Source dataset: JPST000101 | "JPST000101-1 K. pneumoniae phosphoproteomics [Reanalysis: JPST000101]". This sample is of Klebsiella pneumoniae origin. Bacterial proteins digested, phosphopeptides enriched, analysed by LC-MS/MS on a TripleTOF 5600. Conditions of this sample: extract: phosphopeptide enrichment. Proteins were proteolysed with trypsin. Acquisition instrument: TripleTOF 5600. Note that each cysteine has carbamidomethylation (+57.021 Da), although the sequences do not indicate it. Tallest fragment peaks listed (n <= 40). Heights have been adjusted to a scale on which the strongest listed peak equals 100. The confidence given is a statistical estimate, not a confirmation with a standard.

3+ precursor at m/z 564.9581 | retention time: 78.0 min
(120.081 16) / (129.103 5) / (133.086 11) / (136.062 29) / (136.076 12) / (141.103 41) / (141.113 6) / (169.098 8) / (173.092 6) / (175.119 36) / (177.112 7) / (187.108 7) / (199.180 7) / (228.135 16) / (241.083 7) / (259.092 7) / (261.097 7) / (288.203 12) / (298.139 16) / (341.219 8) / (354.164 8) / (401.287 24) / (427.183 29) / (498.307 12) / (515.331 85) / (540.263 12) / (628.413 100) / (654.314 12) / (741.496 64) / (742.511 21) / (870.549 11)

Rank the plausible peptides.
S[+79.9663]VEELNAELLNLLR - almost certain, 99%

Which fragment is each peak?
mz,ion
175.119,y1
288.203,y2
401.287,y3
515.331,y4
628.413,y5
741.496,y6
870.549,y7
498.307,y4-NH3
169.098,b2-H3PO4
298.139,b3-H3PO4
427.183,b4-H3PO4
540.263,b5-H3PO4
654.314,b6-H3PO4
228.135,int. LN
241.083,int. EE-H2O
259.092,int. EE
341.219,int. LLN

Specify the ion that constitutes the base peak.
m/z 628.413, ion y5, the last 5 residues (LNLLR), charge 1+.

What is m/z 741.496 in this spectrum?
That's y6 at m/z 741.496, in other words the last 6 residues (LLNLLR), charge 1+.